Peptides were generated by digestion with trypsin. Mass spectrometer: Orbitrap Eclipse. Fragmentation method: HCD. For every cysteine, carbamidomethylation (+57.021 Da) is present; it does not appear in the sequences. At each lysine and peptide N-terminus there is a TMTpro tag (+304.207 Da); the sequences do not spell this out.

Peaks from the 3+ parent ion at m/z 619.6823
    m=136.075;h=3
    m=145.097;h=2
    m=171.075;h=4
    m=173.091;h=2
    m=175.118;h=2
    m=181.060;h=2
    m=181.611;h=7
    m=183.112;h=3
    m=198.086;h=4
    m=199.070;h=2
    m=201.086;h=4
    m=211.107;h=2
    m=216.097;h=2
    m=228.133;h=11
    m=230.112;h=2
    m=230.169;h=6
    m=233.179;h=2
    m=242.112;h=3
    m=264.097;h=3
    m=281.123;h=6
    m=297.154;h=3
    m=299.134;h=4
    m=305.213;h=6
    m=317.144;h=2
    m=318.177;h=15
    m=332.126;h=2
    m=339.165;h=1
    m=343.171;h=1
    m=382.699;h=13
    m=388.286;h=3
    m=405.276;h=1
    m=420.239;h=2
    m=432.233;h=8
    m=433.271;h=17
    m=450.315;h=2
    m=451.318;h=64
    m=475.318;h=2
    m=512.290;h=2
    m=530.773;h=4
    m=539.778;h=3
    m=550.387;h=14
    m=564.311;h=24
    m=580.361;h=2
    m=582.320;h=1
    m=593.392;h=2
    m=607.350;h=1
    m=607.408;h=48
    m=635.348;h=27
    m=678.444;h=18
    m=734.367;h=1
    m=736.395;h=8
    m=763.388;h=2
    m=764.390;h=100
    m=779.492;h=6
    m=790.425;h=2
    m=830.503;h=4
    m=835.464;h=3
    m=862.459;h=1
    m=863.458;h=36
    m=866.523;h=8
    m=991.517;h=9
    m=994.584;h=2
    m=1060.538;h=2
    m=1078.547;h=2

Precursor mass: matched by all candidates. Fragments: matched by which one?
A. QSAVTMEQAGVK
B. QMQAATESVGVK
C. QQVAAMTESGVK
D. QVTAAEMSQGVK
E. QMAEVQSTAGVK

E, peptide QMAEVQSTAGVK. Matched b and y ions per candidate: 5 for A, 5 for B, 4 for C, 4 for D and 14 for E.

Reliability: confident, 99%
Annotated peaks: b4 764.390, y1 451.318, y3 607.408, b5 863.458, b3 635.348, b2 564.311, y4 678.444, b1 433.271, y2 550.387, internal VQ 228.133, b6 991.517, y6 866.523, a4 736.395, whole tag 305.213, y5 779.492, internal AE 201.086, internal QS-H2O 198.086, internal QST-H2O 299.134, a5 835.464, internal TA 173.091, internal QS 216.097, b7 1078.547, internal TAG 230.112, b7-H2O 1060.538, internal TA-CO 145.097, internal QST 317.144, internal MAE 332.126, y7 994.584, a3 607.350, a1 405.276